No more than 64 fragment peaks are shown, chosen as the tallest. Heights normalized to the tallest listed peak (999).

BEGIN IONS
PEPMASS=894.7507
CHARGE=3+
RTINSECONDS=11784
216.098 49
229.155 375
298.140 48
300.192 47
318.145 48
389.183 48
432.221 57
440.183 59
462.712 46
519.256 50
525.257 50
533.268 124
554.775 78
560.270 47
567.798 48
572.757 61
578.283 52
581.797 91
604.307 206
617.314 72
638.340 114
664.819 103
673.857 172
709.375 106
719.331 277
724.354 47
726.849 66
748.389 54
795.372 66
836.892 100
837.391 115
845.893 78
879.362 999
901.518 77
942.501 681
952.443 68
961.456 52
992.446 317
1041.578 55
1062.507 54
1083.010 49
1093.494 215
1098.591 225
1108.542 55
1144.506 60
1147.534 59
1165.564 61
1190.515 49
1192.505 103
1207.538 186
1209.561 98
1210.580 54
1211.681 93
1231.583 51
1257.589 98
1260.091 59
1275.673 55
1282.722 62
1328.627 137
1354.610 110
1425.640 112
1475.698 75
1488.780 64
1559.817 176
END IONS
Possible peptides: {"YGPQ[+0.9840]ALNDHFLAFNTIC[+57.0215]DATQER": 0.80, "YGPQALN[+0.9840]DHFLAFNTIC[+57.0215]DATQER": 0.15}
The doubt is over which residue is modified.
Fragment matches (first sequence): 216.098 (internal-NT), 298.140 (internal-PQ[+0.9840]A), 318.145 (b(3)), 432.221 (y(3)), 440.183 (y(7)^2+), 533.268 (y(4)), 572.757 (b(10)^2+), 604.307 (y(5)), 664.819 (b(12)^2+), 719.331 (y(6)), 795.372 (b(14)^2+), 836.892 (b(15)-H2O^2+), 837.391 (b(15)-NH3^2+), 845.893 (b(15)^2+), 879.362 (y(7)), 992.446 (y(8)), 1083.010 (y(18)^2+), 1093.494 (y(9)), 1144.506 (b(10)), 1190.515 (y(10)-NH3), 1207.538 (y(10)), 1231.583 (y(21)^2+), 1257.589 (b(11)), 1260.091 (y(22)^2+), 1328.627 (b(12)), 1354.610 (y(11)), 1425.640 (y(12)), 1475.698 (b(13))

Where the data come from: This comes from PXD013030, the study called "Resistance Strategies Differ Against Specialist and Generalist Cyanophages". Recorded for this sample: organism: Synechococcus; treatment: cyanophage infection. Proteolytic enzyme: trypsin. Measured on Q Exactive (HCD).